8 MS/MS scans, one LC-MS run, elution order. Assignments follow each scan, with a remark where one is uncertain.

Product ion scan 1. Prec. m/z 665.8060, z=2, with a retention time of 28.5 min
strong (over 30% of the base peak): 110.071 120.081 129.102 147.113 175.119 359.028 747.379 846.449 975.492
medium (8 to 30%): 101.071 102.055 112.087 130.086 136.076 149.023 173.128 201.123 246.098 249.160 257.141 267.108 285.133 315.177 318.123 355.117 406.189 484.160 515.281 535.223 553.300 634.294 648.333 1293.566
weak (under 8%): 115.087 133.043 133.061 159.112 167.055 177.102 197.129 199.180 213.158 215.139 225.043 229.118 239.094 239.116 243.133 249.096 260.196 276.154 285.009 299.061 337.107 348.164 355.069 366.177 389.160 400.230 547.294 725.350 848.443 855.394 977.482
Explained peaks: {"175.12": "y1", "406.19": "y3", "535.22": "y4", "634.29": "y5", "747.38": "y6", "846.45": "y7", "975.49": "y8", "355.12": "b3", "484.16": "b4", "318.12": "y2-NH3", "389.16": "y3-NH3", "337.11": "b3-H2O", "348.16": "int. HEV-H2O", "366.18": "int. HEV", "102.06": "Imm-E", "110.07": "Imm-H", "112.09": "Imm-R-NH3", "133.04": "Imm-C(cam)"}
Proposed peptide: GC(cam)HEVLVEAC(cam)R selected as M+1 - 99%

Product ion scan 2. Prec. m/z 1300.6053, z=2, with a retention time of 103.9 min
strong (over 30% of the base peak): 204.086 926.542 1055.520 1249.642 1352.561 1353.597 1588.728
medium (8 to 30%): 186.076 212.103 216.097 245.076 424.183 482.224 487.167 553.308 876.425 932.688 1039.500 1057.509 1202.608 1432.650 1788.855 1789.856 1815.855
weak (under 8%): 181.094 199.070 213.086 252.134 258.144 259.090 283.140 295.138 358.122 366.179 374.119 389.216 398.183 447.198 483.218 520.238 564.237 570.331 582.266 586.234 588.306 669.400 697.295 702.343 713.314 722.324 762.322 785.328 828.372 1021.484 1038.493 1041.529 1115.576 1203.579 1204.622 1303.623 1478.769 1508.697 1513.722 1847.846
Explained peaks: {"389.22": "y3", "588.31": "y5", "702.34": "y6", "1055.52": "y10", "1202.61": "y11", "1303.62": "y12", "216.10": "b2", "258.14": "y2-NH3", "1038.49": "y10-NH3", "199.07": "b2-NH3", "1039.50": "y10-NH3 iso1"}
Proposed peptide: NTNPTAPDPNWSTFPNAANAQNQK selected as M+2 - 80%; alternatively NTN(deam)PTAPDPNWSTFPNAANAQNQK selected as M+1 - 5%; alternatively something unlisted - 15%
The extra dalton could be deamidation or an isotope peak.

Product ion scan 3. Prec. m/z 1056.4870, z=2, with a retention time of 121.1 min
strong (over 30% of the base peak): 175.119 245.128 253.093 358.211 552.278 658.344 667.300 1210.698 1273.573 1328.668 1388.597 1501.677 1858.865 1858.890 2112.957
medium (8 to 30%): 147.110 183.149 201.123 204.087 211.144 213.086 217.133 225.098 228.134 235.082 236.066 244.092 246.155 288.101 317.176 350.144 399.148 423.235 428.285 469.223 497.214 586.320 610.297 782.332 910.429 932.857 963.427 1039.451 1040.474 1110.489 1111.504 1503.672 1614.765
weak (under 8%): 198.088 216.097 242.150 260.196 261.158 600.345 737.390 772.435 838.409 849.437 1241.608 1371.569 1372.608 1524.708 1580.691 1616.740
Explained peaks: {"175.12": "y1", "423.24": "y3", "552.28": "y4", "667.30": "y5", "782.33": "y6", "910.43": "y7", "1273.57": "y10", "1388.60": "y11", "1501.68": "y12", "1614.77": "y13", "1858.89": "y15", "253.09": "b2", "350.14": "b3", "497.21": "b4", "610.30": "b5", "838.41": "b7", "1371.57": "y11-NH3", "235.08": "b2-H2O", "225.10": "a2", "217.13": "int. PF-CO", "245.13": "int. PF", "261.16": "int. FL", "358.21": "int. PFL", "586.32": "int. PFLLD"}
Proposed peptide: DHPFLLDYAEKDDEFTR selected as M+1 - 99%

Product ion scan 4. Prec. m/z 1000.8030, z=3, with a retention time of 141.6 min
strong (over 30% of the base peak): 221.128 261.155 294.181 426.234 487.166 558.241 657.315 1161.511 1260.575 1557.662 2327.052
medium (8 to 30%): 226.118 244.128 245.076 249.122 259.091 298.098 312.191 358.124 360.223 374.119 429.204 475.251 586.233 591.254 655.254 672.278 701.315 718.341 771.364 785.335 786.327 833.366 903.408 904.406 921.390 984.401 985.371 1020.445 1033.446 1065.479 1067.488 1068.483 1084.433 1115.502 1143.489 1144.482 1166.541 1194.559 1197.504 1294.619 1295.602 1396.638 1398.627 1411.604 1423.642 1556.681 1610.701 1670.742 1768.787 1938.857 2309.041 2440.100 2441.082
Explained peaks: {"261.16": "y2", "360.22": "y3", "475.25": "y4", "718.34": "y6", "833.37": "y7", "904.41": "y8", "1033.45": "y9", "1161.51": "y10", "1260.58": "y11", "1557.66": "y13", "1670.74": "y14", "1115.50": "y19²⁺", "2327.05": "y20", "2441.08": "y21", "249.12": "b2", "244.13": "y2-NH3", "701.32": "y6-NH3", "1143.49": "y10-H2O", "1144.48": "y10-NH3", "2309.04": "y20-H2O", "657.32": "b6-NH3", "221.13": "a2", "259.09": "int. EE", "294.18": "int. PTI-H2O", "298.10": "int. C(cam)H", "312.19": "int. PTI", "426.23": "int. PTIN", "558.24": "int. PTTEE"}
Proposed peptide: TFPTINPTTEEVIC(cam)HVQEADQN(deam)DVNK - 95%

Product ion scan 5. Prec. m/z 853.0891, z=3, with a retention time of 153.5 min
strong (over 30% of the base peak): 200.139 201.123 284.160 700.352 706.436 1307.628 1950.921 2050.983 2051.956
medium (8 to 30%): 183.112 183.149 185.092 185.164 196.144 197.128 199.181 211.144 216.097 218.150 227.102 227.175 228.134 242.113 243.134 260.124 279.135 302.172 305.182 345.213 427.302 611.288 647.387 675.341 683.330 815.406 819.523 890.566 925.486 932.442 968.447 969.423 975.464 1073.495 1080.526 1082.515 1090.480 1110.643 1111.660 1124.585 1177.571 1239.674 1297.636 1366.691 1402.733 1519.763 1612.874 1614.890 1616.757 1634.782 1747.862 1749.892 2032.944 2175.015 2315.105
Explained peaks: {"700.35": "y6", "2315.11": "y20", "243.13": "b2", "815.41": "b14²⁺", "683.33": "y6-NH3", "1297.64": "b12-H2O"}
Proposed peptide: Q(deam)LFGDC(cam)GRPLVAWQIDPFGHSR - 40%; alternatively QLFGDC(cam)GRPLVAWQIDPFGHSR selected as M+1 - 15%; alternatively something unlisted - 45%
The extra dalton could be deamidation or an isotope peak.

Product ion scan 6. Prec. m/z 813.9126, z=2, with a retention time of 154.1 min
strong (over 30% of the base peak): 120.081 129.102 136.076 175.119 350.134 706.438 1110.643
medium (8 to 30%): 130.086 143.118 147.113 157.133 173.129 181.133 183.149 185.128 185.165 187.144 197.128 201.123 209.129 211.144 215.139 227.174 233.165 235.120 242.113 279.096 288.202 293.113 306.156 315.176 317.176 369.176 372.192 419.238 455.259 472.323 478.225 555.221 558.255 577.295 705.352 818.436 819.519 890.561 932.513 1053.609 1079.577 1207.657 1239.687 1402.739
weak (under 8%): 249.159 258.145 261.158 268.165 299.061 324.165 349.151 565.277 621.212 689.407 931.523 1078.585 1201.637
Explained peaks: {"175.12": "y1", "478.23": "y4", "577.30": "y5", "705.35": "y6", "818.44": "y7", "931.52": "y8", "1078.59": "y9", "279.10": "b2", "350.13": "b3", "120.08": "Imm-F", "136.08": "Imm-Y"}
Proposed peptide: YN(deam)AAQFLLQVSSER - 99%

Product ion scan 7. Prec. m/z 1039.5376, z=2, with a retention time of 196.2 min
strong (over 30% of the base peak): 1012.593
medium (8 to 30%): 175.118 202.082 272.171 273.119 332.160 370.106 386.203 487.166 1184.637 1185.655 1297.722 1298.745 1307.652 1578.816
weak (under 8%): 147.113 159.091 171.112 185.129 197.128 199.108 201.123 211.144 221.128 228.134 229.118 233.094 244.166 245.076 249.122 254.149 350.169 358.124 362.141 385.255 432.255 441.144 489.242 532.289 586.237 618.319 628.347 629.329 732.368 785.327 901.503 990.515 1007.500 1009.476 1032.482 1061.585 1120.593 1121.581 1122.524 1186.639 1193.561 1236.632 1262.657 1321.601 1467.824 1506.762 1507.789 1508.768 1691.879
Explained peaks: {"175.12": "y1", "272.17": "y2", "385.26": "y3", "1012.59": "y9", "1184.64": "y11", "1297.72": "y12", "1467.82": "y14", "249.12": "b2", "350.17": "b3", "332.16": "b3-H2O", "221.13": "a2", "628.35": "int. PVFQGV"}
Proposed peptide: TFTMEGILGDPVFQGVIPR selected as M+1 - 99%

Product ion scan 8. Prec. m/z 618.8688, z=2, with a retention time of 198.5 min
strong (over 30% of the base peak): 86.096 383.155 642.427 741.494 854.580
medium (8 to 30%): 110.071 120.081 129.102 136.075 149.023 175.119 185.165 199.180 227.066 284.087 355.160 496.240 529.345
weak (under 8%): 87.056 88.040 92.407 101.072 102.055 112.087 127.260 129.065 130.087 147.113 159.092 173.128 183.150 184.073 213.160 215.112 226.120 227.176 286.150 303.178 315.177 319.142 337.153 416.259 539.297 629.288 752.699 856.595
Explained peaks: {"175.12": "y1", "303.18": "y3", "416.26": "y4", "529.35": "y5", "642.43": "y6", "741.49": "y7", "854.58": "y8", "227.07": "b2", "284.09": "b3", "383.16": "b4", "496.24": "b5", "215.11": "y2-NH3", "286.15": "y3-NH3", "102.06": "a1", "355.16": "a4", "101.07": "int. AG-CO", "129.07": "int. AG", "185.17": "int. VI-CO", "199.18": "int. IL-CO", "213.16": "int. VI", "227.18": "int. IL", "86.10": "Imm-L/I", "112.09": "Imm-R-NH3"}
Proposed peptide: EN(-nh3)GVIVILLAGR - 70%; alternatively something unlisted - 30%

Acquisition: Sample species: Schistosoma mansoni. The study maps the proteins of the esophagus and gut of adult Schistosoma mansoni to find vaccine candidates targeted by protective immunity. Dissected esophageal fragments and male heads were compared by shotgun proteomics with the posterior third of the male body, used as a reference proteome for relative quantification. Sample conditions: material: male head; time: adult, 45 days after mouse infection; sex: male. Peptides were produced with trypsin as the protease.